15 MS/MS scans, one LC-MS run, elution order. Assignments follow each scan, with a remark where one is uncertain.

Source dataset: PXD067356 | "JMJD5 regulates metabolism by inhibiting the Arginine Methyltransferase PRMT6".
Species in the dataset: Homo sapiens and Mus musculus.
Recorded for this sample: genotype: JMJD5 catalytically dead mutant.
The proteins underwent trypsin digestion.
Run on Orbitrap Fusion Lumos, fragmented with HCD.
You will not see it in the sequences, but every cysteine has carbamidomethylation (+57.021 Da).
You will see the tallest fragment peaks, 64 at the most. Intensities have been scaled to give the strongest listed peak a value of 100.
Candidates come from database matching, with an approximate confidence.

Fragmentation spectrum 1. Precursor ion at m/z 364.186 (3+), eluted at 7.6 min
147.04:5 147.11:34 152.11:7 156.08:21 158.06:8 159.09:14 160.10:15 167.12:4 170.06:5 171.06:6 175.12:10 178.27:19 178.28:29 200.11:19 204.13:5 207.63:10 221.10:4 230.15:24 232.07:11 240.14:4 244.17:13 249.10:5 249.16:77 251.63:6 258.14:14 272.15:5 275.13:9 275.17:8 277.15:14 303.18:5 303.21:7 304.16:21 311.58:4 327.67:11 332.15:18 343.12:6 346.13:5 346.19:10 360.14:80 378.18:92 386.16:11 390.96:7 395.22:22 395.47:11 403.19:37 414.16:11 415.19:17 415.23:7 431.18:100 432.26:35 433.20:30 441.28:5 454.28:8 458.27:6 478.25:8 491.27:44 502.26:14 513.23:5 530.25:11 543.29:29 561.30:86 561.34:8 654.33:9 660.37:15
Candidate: [+43.0058]-RCAVEERK, probability 85%
Modified residues: carbamylation on the N-terminus; Explained intensity: 48%; Backbone bonds with an ion: 7 of 7
Fragment ions: 147.11 y1 | 152.11 y2^2 | 200.11 b1 | 207.63 y3-H2O^2 | 232.07 internal CA | 272.15 y4-H2O^2 | 303.21 y2 | 332.15 a2 | 343.12 b2-NH3 | 360.14 b2 | 386.16 b6-NH3^2 | 403.19 a3 | 414.16 b3-NH3 | 415.19 internal EER | 415.23 y3-NH3 | 431.18 b3 | 432.26 y3 | 502.26 a4 | 513.23 b4-NH3 | 530.25 b4 | 543.29 y4-H2O | 561.30 y4 | 660.37 y5

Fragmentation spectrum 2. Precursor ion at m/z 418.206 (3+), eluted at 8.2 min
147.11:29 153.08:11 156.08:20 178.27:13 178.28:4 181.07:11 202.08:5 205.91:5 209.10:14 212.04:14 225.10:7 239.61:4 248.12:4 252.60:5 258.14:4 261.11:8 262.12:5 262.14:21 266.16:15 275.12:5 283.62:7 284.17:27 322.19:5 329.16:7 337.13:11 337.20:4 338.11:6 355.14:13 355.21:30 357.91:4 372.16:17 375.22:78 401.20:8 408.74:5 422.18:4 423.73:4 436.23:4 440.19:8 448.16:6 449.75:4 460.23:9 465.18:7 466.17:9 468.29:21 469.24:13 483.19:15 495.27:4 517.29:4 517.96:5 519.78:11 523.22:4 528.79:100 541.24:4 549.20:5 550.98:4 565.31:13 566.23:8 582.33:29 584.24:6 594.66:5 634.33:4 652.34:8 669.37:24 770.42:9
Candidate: [+43.0058]-HSSQTSNLAHK, probability 90%
Modified residues: carbamylation on the N-terminus; Explained intensity: 41%; Backbone bonds with an ion: 9 of 10
Fragment ions: 147.11 y1 | 153.08 a1 | 181.07 b1 | 266.16 y2-H2O | 283.62 b5-H2O^2 | 284.17 y2 | 322.19 internal LAH | 337.13 b3-H2O | 337.20 y3-H2O | 355.14 b3 | 355.21 y3 | 436.23 internal NLAH | 465.18 b4-H2O | 466.17 b4-NH3 | 468.29 y4 | 483.19 b4 | 565.31 y5-NH3 | 566.23 b5-H2O | 582.33 y5 | 584.24 b5 | 652.34 y6-NH3 | 669.37 y6 | 770.42 y7

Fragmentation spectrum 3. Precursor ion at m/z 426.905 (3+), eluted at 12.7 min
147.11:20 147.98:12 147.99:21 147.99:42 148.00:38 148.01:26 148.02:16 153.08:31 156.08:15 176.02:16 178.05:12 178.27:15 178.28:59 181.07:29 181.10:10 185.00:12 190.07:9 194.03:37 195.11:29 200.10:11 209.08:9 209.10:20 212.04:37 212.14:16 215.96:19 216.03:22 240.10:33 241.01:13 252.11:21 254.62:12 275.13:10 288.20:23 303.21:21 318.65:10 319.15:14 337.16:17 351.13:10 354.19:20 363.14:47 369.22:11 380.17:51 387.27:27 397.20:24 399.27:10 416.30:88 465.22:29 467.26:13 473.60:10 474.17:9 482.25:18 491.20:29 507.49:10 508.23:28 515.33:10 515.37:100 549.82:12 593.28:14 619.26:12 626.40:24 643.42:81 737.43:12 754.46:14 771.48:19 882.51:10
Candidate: [+43.0058]-HAQQQQVIRK, probability 85%
Modified residues: carbamylation on the N-terminus; Explained intensity: 45%; Backbone bonds with an ion: 9 of 9
Fragment ions: 147.11 y1 | 153.08 a1 | 181.07 b1 | 200.10 internal AQ | 252.11 b2 | 254.62 b4^2 | 303.21 y2 | 318.65 b5^2 | 363.14 b3-NH3 | 380.17 b3 | 399.27 y3-NH3 | 416.30 y3 | 491.20 b4-NH3 | 508.23 b4 | 515.37 y4 | 549.82 y9^2 | 619.26 b5-NH3 | 626.40 y5-NH3 | 643.42 y5 | 754.46 y6-NH3 | 771.48 y6 | 882.51 y7-NH3

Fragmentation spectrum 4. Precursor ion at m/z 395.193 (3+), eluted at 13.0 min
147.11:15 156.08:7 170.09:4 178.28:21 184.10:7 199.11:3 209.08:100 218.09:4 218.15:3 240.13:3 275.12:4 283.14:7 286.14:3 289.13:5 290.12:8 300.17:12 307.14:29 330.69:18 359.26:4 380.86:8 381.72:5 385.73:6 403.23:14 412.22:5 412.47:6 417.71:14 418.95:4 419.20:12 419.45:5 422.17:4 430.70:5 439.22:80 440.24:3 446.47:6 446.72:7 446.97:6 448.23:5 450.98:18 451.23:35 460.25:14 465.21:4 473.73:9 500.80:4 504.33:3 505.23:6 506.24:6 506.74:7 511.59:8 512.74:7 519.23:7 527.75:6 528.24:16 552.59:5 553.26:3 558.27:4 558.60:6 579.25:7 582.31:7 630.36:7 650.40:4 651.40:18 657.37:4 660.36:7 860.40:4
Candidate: [+43.0058]-VRSGRYDCK, probability 85%
Modified residues: carbamylation on the N-terminus; Explained intensity: 27%; Backbone bonds with an ion: 4 of 8
Fragment ions: 147.11 y1 | 289.13 y2-H2O | 290.12 y2-NH3 | 300.17 b5^2 | 307.14 y2 | 422.17 y3 | 430.70 b7-NH3^2 | 439.22 b7^2 | 512.74 y8-NH3^2 | 519.23 b8^2 | 582.31 b5-NH3 | 860.40 b7-NH3

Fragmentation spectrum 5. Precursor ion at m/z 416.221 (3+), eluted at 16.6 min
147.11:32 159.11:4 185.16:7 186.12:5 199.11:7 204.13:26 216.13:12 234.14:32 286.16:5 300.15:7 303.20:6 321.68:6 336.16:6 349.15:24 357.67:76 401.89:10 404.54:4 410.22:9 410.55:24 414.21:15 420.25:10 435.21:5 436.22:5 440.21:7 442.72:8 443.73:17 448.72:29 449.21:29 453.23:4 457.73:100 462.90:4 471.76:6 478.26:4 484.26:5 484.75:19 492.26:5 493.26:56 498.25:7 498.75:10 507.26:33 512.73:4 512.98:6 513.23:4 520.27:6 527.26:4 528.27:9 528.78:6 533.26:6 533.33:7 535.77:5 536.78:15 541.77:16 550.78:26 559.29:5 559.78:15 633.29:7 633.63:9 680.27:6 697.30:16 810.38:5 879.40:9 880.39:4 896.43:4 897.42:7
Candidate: [+43.0058]-RRNEDISVSK, probability 75%
Fragment ions: 147.11 y1 | 216.13 y2-H2O | 234.14 y2 | 300.15 b4^2 | 349.15 b5-NH3^2 | 357.67 b5^2 | 410.22 precursor-H2O^3 | 410.55 precursor-NH3^3 | 414.21 b6^2 | 420.25 y4 | 448.72 b7-H2O^2 | 449.21 b7-NH3^2 | 453.23 b3-NH3 | 457.73 b7^2 | 498.25 b8-H2O^2 | 498.75 b8-NH3^2 | 507.26 b8^2 | 533.33 y5 | 541.77 b9-H2O^2 | 550.78 b9^2 | 697.30 b5-NH3 | 810.38 b6-NH3 | 896.43 b7-H2O | 897.42 b7-NH3

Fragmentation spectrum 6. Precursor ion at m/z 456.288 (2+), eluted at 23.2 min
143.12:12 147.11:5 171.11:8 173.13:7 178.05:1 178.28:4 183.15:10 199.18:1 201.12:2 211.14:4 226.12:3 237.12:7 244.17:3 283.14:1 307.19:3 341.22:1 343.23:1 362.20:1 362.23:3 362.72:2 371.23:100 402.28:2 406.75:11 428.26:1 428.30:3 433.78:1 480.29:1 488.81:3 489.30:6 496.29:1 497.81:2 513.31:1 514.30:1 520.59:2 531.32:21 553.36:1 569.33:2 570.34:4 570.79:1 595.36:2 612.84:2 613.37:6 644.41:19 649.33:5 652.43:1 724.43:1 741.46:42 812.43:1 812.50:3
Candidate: VAPIERVK, probability 99%
Modified residues: none; Explained intensity: 76%; Backbone bonds with an ion: 6 of 7
Fragment ions: 143.12 a2 | 147.11 y1 | 171.11 b2 | 183.15 internal PI-CO | 211.14 internal PI | 362.23 y6-H2O^2 | 362.72 y6-NH3^2 | 371.23 y6^2 | 402.28 y3 | 406.75 y7^2 | 496.29 internal PIER | 513.31 y4-H2O | 514.30 y4-NH3 | 531.32 y4 | 595.36 internal PIERV | 644.41 y5 | 724.43 y6-NH3 | 741.46 y6 | 812.50 y7

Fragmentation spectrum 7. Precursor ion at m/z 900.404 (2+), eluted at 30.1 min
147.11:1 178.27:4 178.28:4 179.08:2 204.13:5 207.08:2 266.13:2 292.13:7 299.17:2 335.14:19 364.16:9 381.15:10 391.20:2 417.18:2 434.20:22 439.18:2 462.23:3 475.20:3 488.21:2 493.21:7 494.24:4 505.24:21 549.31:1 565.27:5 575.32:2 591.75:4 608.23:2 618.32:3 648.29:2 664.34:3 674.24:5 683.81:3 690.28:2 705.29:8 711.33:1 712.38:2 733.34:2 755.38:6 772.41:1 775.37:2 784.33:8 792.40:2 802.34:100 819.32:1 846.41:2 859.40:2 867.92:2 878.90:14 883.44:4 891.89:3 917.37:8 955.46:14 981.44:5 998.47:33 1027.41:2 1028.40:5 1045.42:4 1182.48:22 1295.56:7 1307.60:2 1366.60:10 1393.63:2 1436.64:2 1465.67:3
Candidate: [+43.0058]-YQVAIHQDPPDECGK, probability 85%
Modified residues: carbamylation on the N-terminus; Explained intensity: 81%; Backbone bonds with an ion: 14 of 14
Fragment ions: 147.11 y1 | 179.08 a1 | 204.13 y2 | 207.08 b1 | 266.13 internal HQ | 299.17 internal QVA | 335.14 b2 | 364.16 y3 | 381.15 internal HQD | 417.18 b3-NH3 | 434.20 b3 | 439.18 internal PPDE | 475.20 y4-H2O | 488.21 b4-NH3 | 493.21 y4 | 494.24 internal IHQD | 505.24 b4 | 591.75 y10^2 | 608.23 y5 | 618.32 b5 | 648.29 y11^2 | 683.81 y12^2 | 705.29 y6 | 733.34 y13^2 | 755.38 b6 | 784.33 y7-H2O | 802.34 y7 | 883.44 b7 | 891.89 precursor-NH3^2 | 917.37 y8 | 981.44 b8-NH3 | 998.47 b8 | 1027.41 y9-H2O | 1028.40 y9-NH3 | 1045.42 y9 | 1182.48 y10 | 1295.56 y11 | 1307.60 b11 | 1366.60 y12 | 1436.64 b12 | 1465.67 y13

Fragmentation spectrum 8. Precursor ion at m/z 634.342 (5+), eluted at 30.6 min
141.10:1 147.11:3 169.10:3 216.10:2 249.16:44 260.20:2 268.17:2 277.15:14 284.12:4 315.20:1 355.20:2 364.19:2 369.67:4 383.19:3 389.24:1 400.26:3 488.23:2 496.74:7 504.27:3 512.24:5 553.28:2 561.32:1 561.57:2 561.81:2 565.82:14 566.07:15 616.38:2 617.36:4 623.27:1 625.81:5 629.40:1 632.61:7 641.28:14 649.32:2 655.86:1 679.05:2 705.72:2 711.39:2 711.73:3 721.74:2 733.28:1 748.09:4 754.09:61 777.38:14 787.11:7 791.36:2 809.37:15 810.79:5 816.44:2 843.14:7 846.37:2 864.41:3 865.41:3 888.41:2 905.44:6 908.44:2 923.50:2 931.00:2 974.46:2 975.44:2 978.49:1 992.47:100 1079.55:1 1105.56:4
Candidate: PADVEEPAVPQTPRVASIQGRPQDTKPGVK, probability 90%
Modified residues: none; Explained intensity: 33%; Backbone bonds with an ion: 14 of 29
Fragment ions: 141.10 a2 | 147.11 y1 | 169.10 b2 | 268.17 internal PAV | 284.12 b3 | 315.20 y6^2 | 355.20 a4 | 383.19 b4 | 400.26 y4 | 512.24 b5 | 623.27 b6-H2O | 629.40 y6 | 641.28 b6 | 655.86 y12^2 | 679.05 y19^3 | 721.74 y20^3 | 754.09 y21^3 | 787.11 y22^3 | 791.36 b8-H2O | 809.37 b8 | 810.79 y23^3 | 843.14 y24^3 | 908.44 b9

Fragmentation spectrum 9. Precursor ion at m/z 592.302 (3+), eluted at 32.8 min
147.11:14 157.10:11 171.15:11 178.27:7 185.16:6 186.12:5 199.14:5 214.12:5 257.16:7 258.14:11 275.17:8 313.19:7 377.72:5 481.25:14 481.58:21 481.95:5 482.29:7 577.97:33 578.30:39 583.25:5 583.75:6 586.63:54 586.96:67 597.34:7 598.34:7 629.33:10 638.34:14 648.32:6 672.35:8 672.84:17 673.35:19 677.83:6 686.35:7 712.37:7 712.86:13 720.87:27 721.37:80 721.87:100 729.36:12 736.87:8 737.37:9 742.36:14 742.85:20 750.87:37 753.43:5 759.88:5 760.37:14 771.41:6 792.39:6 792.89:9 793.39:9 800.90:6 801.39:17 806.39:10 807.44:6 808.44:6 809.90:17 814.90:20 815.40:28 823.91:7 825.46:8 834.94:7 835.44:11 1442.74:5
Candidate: [+43.0058]-LVEDLRTRESEEQK, probability 90%
Modified residues: carbamylation on the N-terminus; Explained intensity: 40%; Backbone bonds with an ion: 6 of 13
Fragment ions: 147.11 y1 | 157.10 b1 | 257.16 y2-H2O | 258.14 y2-NH3 | 275.17 y2 | 586.63 precursor-NH3^3 | 586.96 precursor-NH3^3+i | 629.33 y10-H2O^2 | 638.34 y10^2 | 677.83 b11-NH3^2 | 686.35 b11^2 | 742.36 b12-NH3^2 | 742.85 b12-NH3^2+i | 750.87 b12^2 | 760.37 y12^2 | 800.90 y13-H2O^2 | 801.39 y13-NH3^2 | 806.39 b13-NH3^2 | 809.90 y13^2 | 814.90 b13^2 | 815.40 b13^2+i

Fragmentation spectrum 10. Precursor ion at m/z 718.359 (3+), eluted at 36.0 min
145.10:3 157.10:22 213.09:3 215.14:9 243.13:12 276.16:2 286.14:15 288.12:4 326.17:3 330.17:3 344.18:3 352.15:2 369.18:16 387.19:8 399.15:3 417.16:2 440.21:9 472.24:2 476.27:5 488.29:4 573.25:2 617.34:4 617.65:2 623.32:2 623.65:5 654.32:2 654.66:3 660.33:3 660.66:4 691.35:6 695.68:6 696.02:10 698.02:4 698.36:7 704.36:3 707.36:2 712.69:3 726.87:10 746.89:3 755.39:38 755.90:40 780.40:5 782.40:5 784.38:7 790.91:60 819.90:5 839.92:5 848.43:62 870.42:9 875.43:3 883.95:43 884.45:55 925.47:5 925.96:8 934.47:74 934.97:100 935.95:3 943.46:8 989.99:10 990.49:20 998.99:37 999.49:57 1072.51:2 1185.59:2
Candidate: [+43.0058]-LETADAPARLEYYENARK, probability 85%
Modified residues: carbamylation on the N-terminus; Explained intensity: 87%; Backbone bonds with an ion: 12 of 17
Fragment ions: 157.10 b1 | 215.14 internal LE-CO | 243.13 internal LE | 286.14 b2 | 288.12 internal TAD | 369.18 b3-H2O | 387.19 b3 | 417.16 internal ETAD | 440.21 b4-H2O | 472.24 y7^2 | 488.29 y4 | 573.25 b5 | 617.34 y5 | 623.32 y16^3 | 623.65 y16^3+i | 698.36 y11-NH3^2 | 712.69 precursor-NH3^3 | 746.89 y12-NH3^2 | 755.39 y12^2 | 755.90 y12^2+i | 780.40 y6 | 782.40 y13-NH3^2 | 790.91 y13^2 | 839.92 y14-NH3^2 | 848.43 y14^2 | 875.43 y15-NH3^2 | 883.95 y15^2 | 884.45 y15^2+i | 925.96 y16-NH3^2 | 934.47 y16^2 | 934.97 y16^2+i | 943.46 y7 | 989.99 y17-H2O^2 | 990.49 y17-NH3^2 | 998.99 y17^2 | 999.49 y17^2+i | 1072.51 y8 | 1185.59 y9

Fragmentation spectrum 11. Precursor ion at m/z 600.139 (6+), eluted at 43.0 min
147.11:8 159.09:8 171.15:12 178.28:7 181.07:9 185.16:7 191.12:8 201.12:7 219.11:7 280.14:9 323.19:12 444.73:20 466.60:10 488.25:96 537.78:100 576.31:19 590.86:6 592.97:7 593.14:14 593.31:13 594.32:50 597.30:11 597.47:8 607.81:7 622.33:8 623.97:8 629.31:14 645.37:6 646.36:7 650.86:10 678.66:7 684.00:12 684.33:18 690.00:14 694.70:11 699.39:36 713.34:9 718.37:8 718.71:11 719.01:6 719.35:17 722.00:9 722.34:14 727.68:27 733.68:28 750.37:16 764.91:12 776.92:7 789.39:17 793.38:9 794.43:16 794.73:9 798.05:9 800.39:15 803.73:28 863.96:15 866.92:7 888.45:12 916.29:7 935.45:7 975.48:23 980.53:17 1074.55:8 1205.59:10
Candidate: [+43.0058]-HVLEGHDRGVNWAAFHPTMPLIVSGADDRQVK, probability 90%
Modified residues: carbamylation on the N-terminus; Explained intensity: 66%; Backbone bonds with an ion: 17 of 31
Fragment ions: 147.11 y1 | 159.09 imm(W) | 181.07 b1 | 191.12 internal AF-CO | 219.11 internal AF | 280.14 b2 | 323.19 y5^2 | 444.73 y8^2 | 466.60 y13^3 | 488.25 y9^2 | 537.78 y10^2 | 576.31 y16^3 | 594.32 y11^2 | 597.30 precursor-NH3^6 | 597.47 precursor-NH3^6+i | 623.97 b16^3 | 629.31 b11^2 | 645.37 y5 | 650.86 y12^2 | 690.00 b18^3 | 694.70 y19^3 | 699.39 y13^2 | 713.34 b12-H2O^2 | 718.37 y20^3 | 718.71 y20^3+i | 733.68 b19^3 | 764.91 y14^2 | 793.38 b14^2 | 803.73 b21^3 | 863.96 y16^2 | 866.92 b15^2 | 888.45 y8 | 935.45 b16^2 | 975.48 y9 | 1074.55 y10

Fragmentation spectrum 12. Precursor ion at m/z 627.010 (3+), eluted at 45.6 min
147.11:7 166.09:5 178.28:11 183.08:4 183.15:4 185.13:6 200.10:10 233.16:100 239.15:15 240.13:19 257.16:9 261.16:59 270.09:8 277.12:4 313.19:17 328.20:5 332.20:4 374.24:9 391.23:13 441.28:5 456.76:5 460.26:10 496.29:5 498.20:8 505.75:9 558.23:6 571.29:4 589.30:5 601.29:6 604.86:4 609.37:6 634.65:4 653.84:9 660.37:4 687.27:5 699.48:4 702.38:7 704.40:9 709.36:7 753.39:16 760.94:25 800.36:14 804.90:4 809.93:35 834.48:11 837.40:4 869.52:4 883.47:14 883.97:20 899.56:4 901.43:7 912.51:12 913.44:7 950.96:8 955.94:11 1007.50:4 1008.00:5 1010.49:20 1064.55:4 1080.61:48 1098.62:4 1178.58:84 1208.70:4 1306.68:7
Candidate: IFLAQKPAPLLES[+79.9663]PFK, probability 99%
Modified residues: phosphorylation on S13; Explained intensity: 79%; Backbone bonds with an ion: 12 of 15
Fragment ions: 147.11 y1 | 185.13 internal LA | 200.10 internal AQ | 233.16 a2 | 257.16 internal QK | 261.16 b2 | 313.19 internal LAQ | 328.20 internal AQK | 332.20 internal FLA | 374.24 b3 | 391.23 y3 | 441.28 internal LAQK | 456.76 y8-H3PO4^2 | 460.26 y4-H3PO4 | 505.75 y8^2 | 558.23 y4 | 589.30 y5-H3PO4 | 604.86 y11-H3PO4^2 | 653.84 y11^2 | 687.27 y5 | 702.38 y6-H3PO4 | 704.40 y13-H3PO4^2 | 709.36 y12-NH3^2 | 753.39 y13^2 | 760.94 y14-H3PO4^2 | 800.36 y6 | 809.93 y14^2 | 834.48 y15-H3PO4^2 | 869.52 b8 | 883.47 y15^2 | 883.97 y15^2+i | 912.51 y8-H3PO4 | 913.44 y7 | 1010.49 y8 | 1080.61 y10-H3PO4 | 1178.58 y10 | 1208.70 y11-H3PO4 | 1306.68 y11

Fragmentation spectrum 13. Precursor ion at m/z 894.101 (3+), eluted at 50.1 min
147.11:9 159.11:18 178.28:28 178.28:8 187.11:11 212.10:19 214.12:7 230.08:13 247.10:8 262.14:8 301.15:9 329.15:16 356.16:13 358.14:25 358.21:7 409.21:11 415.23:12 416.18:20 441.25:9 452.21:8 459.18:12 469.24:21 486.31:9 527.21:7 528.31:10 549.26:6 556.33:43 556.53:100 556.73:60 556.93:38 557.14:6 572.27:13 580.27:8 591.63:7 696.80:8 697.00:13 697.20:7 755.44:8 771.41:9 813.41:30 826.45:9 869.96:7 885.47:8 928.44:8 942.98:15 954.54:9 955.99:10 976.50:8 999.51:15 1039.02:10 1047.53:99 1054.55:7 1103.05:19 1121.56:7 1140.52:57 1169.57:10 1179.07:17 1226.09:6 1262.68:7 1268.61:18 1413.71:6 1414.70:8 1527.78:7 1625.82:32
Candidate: [+43.0058]-SVNDQPSGNLPFLKPDDIQYFDK, probability 65%
Fragment ions: 147.11 y1 | 212.10 b2-H2O | 262.14 y2 | 329.15 internal VND | 356.16 internal PSGN | 358.14 internal NDQ | 358.21 internal LPF | 409.21 y3 | 459.18 b4 | 469.24 internal PSGNL | 486.31 internal PFLK | 572.27 y4 | 813.41 y6 | 869.96 y14^2 | 928.44 y7 | 1039.02 y18-NH3^2 | 1047.53 y18^2 | 1103.05 y19-NH3^2 | 1140.52 y9 | 1226.09 y21^2 | 1268.61 y10 | 1625.82 y13

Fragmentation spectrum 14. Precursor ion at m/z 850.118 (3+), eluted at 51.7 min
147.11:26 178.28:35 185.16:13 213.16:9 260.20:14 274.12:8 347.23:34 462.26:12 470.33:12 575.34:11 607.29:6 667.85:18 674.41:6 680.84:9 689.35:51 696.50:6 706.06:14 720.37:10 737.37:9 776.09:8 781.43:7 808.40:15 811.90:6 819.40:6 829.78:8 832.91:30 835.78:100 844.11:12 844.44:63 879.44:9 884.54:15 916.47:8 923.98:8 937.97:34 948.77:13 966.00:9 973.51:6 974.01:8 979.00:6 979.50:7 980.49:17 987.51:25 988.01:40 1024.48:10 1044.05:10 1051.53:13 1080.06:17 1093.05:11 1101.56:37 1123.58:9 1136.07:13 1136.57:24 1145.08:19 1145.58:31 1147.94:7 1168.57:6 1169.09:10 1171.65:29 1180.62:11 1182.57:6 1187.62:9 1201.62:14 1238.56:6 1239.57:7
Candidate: unassigned

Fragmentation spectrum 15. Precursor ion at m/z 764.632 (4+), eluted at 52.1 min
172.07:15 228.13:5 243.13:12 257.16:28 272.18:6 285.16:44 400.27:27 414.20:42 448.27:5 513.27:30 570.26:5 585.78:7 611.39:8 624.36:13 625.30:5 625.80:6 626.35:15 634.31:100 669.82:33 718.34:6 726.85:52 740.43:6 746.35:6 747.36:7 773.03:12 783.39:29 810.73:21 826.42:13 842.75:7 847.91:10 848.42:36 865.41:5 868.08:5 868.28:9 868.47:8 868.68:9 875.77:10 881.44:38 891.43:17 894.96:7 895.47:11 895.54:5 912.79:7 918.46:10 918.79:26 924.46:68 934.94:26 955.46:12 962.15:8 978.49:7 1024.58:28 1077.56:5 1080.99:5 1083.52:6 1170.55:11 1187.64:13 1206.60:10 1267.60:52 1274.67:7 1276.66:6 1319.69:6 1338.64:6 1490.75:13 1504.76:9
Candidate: [+43.0058]-GAIEVLIREYSSELNAPSQESDSHPRK, probability 90%
Modified residues: carbamylation on the N-terminus; Explained intensity: 84%; Backbone bonds with an ion: 21 of 26
Fragment ions: 172.07 b2 | 228.13 internal LN | 243.13 internal IE | 257.16 a3 | 285.16 b3 | 400.27 y3 | 414.20 b4 | 448.27 b8^2 | 513.27 b5 | 585.78 y10^2 | 624.36 y5 | 625.30 y11-H2O^2 | 625.80 y11-NH3^2 | 626.35 b6 | 634.31 y11^2 | 669.82 y12^2 | 718.34 y13-NH3^2 | 726.85 y13^2 | 773.03 y20^3 | 783.39 y14^2 | 810.73 y21^3 | 826.42 y7 | 847.91 y15^2 | 848.42 y22^3 | 881.44 y23^3 | 891.43 y16^2 | 894.96 b16^2 | 895.47 b16^2+i | 895.54 b8 | 924.46 y24^3 | 934.94 y17^2 | 955.46 y8 | 962.15 y25^3 | 978.49 b18-NH3^2 | 1024.58 b9 | 1080.99 y19^2 | 1083.52 y9 | 1170.55 y10 | 1187.64 b10 | 1267.60 y11 | 1274.67 b11 | 1338.64 y12 | 1490.75 b13